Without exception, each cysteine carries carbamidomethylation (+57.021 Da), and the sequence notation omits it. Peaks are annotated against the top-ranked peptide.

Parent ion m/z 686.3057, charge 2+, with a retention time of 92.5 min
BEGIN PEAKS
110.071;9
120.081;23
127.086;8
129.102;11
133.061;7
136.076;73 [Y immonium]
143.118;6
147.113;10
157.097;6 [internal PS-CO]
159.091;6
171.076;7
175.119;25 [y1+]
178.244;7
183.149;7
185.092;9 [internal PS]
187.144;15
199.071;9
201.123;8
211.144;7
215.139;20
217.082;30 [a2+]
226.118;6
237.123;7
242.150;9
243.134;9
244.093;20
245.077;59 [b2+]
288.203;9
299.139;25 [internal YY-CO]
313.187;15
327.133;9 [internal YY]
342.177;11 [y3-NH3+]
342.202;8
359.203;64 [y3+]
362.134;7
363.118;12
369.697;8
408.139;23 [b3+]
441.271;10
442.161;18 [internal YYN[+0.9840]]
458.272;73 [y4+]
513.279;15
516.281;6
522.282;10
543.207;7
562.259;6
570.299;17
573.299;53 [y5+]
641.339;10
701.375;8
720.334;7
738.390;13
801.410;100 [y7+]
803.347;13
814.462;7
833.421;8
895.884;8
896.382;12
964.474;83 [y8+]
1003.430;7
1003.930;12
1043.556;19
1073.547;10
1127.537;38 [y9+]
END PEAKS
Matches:
1. DQ[+0.9840]YYN[+0.9840]IDVPSR, probability 0.98
Theoretical neutral mass: 1370.5990 Da; Mass error: -1.6 ppm; Intensity explained: 60%; Cleavages seen: 7 of 10; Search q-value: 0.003; Source protein: Proteoglycan 4 (PRG4, Q92954); Protein positions: 1373-1383; Species: Homo sapiens; Precursor neutral mass: 1370.597 Da; Residues the ladder does not order: D1-Q2, N5-I6, P9-S10

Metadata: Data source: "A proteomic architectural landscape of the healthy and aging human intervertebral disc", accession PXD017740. Taxonomy: Homo sapiens. The sample: material: intervertebral disc; extract: 4M guanidine hydrochloride extract, tryptic peptides; fraction: high pH reversed-phase fraction 2. Proteins were proteolysed with trypsin. For these measurements the instrument was Orbitrap Fusion Lumos and fragmentation was done by HCD.